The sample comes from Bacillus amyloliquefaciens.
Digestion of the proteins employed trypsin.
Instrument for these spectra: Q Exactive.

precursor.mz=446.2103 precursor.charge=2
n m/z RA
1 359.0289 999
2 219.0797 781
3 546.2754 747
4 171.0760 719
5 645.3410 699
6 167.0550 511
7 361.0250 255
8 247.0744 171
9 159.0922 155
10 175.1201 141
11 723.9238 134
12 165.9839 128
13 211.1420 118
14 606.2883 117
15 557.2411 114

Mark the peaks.
159.0922 immonium W | 175.1201 y1 | 219.0797 a2 | 247.0744 b2 | 546.2754 y4 | 645.3410 y5

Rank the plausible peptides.
DMVNAWR
Match probability: 95%
Other candidates: none

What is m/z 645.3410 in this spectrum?
The signal at m/z 645.3410 corresponds to y5, namely the last 5 residues (VNAWR), charge 1+.

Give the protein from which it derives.
Bacillopeptidase (D2D3C3), residues 361 to 367; it is shared, with other genes numbering 2.